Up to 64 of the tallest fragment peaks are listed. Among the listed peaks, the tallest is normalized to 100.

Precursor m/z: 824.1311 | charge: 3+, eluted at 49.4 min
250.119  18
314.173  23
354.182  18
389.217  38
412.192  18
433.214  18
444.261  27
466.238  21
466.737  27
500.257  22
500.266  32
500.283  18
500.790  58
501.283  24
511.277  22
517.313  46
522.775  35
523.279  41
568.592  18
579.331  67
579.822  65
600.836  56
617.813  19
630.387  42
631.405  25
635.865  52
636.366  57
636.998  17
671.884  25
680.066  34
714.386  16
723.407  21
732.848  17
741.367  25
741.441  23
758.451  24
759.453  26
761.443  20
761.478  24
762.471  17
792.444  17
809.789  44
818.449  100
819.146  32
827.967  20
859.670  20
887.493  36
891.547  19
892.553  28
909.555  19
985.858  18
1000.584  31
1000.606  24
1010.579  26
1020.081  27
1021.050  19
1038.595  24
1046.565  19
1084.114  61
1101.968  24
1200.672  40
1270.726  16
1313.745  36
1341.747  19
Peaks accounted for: 314.173 is internal LAE, 389.217 is y_4, 433.214 is b_3, 444.261 is y_8++, 466.238 is b_7++, 500.283 is y_5-NH3, 500.790 is y_9++, 517.313 is y_5, 522.775 is b_8++, 523.279 is b_8++ M+1, 579.331 is b_9++, 600.836 is y_11++, 630.387 is y_6, 635.865 is b_10++, 636.366 is b_10++ M+1, 680.066 is y_18+++, 741.441 is y_7-NH3, 758.451 is y_7, 761.443 is y_14-H2O++, 792.444 is b_13++, 818.449 is p-NH3+++, 887.493 is y_8, 891.547 is y_16++, 1000.584 is y_9, 1010.579 is y_18-H2O++, 1084.114 is y_19++, 1200.672 is y_11, 1270.726 is b_10, 1313.745 is y_12, 1341.747 is b_11
Proposed sequence: [Carbamyl]-FLEQQNKILLAELEQLKGQGK
Estimated confidence: 0.65
Not ruled out: none
Observed mass: 2469.371 Da

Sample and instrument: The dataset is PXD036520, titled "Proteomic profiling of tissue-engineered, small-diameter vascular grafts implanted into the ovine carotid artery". The analysed material came from Ovis aries. Enzyme used for proteolysis: trypsin. These spectra were measured on timsTOF Pro.